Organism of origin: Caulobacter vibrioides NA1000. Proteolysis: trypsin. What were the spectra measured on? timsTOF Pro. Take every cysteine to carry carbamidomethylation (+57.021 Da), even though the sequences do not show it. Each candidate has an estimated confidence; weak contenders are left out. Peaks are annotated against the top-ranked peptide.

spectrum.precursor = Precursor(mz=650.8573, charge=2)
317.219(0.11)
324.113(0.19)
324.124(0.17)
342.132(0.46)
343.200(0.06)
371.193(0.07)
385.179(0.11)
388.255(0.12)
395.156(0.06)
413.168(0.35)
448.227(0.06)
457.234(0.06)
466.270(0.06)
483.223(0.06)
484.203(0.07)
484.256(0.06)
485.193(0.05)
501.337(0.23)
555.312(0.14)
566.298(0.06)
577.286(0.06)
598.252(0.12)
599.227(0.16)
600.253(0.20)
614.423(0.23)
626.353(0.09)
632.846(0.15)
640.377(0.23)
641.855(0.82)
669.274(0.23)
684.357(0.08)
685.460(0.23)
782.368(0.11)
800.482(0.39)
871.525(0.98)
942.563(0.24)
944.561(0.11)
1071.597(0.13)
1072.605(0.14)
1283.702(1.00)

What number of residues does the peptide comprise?
The peptide has 13 residues.

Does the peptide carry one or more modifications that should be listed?
No, there is none to report.

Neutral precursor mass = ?
The m/z less the proton mass (1.00728), all multiplied by 2, is 1299.700 Da.

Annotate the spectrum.
y3 at 317.219 | y4 at 388.255 | y5 at 501.337 | y6 at 614.423 | y7 at 685.460 | y8 at 800.482 | y9 at 871.525 | y10 at 942.563 | y11 at 1071.597 | b3-NH3 at 342.132 | b4-NH3 at 413.168 | b5-H2O at 483.223 | b5-NH3 at 484.203 | b6-H2O at 598.252 | b6-NH3 at 599.227 | b8-H2O at 782.368 | precursor-H2O++ at 641.855 | int. ADAL at 371.193 | y11 isotope at 1072.605

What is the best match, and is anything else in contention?
QTEAADALLAAVK
How sure: 99%

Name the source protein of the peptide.
3-isopropylmalate dehydrogenase (leuB, Q9ABN3), residues 309 to 321.

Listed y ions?
y3, y4, y5, y6, y7, y8, y9, y10 and y11.

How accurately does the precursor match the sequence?
The calculated m/z comes out at 650.8590, for an error of -2.6 ppm.

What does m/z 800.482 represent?
The annotation at m/z 800.482 is y8, which stands for the last 8 residues (DALLAAVK), charge 1+.